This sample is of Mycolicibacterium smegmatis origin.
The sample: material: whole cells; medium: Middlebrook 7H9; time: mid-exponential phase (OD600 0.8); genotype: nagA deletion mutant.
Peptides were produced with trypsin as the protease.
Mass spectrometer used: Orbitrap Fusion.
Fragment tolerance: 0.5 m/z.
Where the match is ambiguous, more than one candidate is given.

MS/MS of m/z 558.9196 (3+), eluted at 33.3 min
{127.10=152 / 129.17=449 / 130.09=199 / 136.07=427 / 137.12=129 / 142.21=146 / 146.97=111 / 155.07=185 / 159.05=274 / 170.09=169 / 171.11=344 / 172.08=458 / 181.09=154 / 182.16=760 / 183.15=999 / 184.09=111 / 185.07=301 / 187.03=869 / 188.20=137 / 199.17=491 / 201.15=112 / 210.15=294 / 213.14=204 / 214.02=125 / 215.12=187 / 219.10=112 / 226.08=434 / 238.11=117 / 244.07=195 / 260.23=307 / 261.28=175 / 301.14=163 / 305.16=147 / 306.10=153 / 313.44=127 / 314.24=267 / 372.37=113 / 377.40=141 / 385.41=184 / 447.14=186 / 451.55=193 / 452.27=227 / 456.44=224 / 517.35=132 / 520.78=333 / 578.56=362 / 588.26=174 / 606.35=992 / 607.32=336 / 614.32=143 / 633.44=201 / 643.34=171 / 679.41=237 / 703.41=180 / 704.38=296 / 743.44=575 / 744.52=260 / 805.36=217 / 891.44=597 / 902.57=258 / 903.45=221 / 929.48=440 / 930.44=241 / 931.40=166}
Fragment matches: 306.10 is y2, 606.35 is y5, 743.44 is y6, 372.37 is y6++, 929.48 is y7, 172.08 is b3, 301.14 is b4, 136.07 is imm. Y, 159.05 is imm. W, 607.32 is y5 M+1, 744.52 is y6 M+1, 930.44 is y7 M+1
Ranking:
* GGGEYGPQWHTQAMR (confident, 99%)
Mods: none | Precursor mass error: +0.1 ppm | Bonds covered: 6 of 14 | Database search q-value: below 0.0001 | Order taken from the database: Y5-Q8, T11-A13, M14-R15